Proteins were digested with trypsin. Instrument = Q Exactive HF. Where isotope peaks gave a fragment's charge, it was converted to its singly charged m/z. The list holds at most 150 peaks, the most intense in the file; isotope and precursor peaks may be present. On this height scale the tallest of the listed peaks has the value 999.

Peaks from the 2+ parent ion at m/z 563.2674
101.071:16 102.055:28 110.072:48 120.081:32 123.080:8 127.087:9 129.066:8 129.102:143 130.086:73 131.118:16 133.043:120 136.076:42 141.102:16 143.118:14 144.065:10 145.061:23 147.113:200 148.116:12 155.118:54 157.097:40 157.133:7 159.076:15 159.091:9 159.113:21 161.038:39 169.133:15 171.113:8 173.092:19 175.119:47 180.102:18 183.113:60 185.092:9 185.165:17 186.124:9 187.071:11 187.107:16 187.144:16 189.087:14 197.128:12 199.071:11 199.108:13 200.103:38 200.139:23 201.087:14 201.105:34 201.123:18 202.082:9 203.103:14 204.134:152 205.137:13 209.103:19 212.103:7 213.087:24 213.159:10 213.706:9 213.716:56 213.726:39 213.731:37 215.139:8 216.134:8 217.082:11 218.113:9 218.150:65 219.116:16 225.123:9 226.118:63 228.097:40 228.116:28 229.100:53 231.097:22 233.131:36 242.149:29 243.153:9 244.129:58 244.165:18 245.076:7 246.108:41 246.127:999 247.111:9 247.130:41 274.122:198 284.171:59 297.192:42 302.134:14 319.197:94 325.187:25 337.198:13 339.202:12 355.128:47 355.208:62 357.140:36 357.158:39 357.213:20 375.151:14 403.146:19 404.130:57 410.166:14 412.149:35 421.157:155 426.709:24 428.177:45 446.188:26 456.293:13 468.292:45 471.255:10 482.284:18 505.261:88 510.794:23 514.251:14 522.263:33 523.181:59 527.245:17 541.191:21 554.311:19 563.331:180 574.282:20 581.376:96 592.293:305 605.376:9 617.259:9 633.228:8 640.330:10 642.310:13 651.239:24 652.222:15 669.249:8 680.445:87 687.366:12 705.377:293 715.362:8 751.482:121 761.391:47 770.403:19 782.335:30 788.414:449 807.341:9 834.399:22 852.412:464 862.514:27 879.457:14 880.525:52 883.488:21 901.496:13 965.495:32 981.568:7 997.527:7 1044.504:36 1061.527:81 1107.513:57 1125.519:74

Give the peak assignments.
147.113  y1
218.150  y2
319.197  y3
505.261  y5
592.293  y6
705.377  y7
852.412  y8
426.709  y8++
965.495  y9
274.122  b2
421.157  b3
807.341  b7
129.102  y1-H2O
130.086  y1-NH3
200.139  y2-H2O
201.123  y2-NH3
244.129  y5-H2O++
574.282  y6-H2O
687.366  y7-H2O
788.414  y8-CH4SO
834.399  y8-H2O
901.496  y9-CH4SO
357.158  b3-CH4SO
403.146  b3-H2O
133.043  a1
246.127  a2
1125.519  precursor
145.061  SG internal
159.076  GE-CO internal
173.092  TA internal
187.071  GE internal
203.103  ET-CO internal
213.087  ET-H2O internal
231.097  ET internal
302.134  ETA internal
375.151  SGET internal
102.055  immonium E
148.116  y1 isotope
247.130  a2 isotope

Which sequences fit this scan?
C(cam)IM(ox)LSGETAK
Match confidence: 0.99
Competing matches: none in contention

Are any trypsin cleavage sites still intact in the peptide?
No.

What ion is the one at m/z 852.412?
m/z 852.412 is labelled y8, which refers to the last 8 residues (MLSGETAK), charge 1+.

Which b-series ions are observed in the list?
b2, b3 and b7.

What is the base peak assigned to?
The peak at m/z 246.127 comes from a2, that is, the first 2 residues (CI), charge 1+, minus CO.